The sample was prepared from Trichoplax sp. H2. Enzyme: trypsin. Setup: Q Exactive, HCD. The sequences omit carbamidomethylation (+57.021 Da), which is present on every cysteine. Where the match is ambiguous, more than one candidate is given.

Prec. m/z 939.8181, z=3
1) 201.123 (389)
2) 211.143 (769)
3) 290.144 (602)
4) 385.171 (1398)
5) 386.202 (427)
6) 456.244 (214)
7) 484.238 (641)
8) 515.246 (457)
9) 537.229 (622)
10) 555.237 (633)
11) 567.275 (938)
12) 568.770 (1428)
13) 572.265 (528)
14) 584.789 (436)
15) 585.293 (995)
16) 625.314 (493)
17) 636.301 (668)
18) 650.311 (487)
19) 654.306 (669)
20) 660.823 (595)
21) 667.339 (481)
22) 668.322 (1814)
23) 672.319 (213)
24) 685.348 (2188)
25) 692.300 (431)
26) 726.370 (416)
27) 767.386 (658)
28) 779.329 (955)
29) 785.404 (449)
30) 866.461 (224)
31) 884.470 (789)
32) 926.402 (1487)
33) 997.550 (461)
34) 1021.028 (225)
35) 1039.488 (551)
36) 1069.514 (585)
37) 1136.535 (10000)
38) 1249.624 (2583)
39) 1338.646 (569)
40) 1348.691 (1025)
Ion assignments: 290.144 = y2 +DR, 692.300 = y5 +CLE, 779.329 = y6 +S, 926.402 = y7 +F, 1039.488 = y8 +L, 1136.535 = y9 +P, 568.770 = y9++, 1249.624 = y10 +L, 625.314 = y10++, 1348.691 = y11 +V, 201.123 = b2 +LS, 386.202 = b4 +NA, 515.246 = b5 +E, 572.265 = b6 +G, 685.348 = b7 +I, 1069.514 = b11, 555.237 = b6-NH3, 667.339 = b7-H2O, 668.322 = b7-NH3, 1338.646 = b14-H2O, 211.143 = internal-IP, 385.171 = internal-PTAD, 484.238 = internal-PTADV
Match: LSNAEGIPTADVTSLVLPLFSCLEDR (confidence 0.99)
Calculated mass: 2816.4266 Da
Precursor mass error: +2.1 ppm
Bond coverage: 14 of 25
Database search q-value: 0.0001
From protein: TOG domain-containing protein (TRIADDRAFT_51833, B3RL06)
Residues: 981-1006
Order not fixed by the main ion series: L1-S2, N3-A4, P8-D11, V12-L15, C22-E24, D25-R26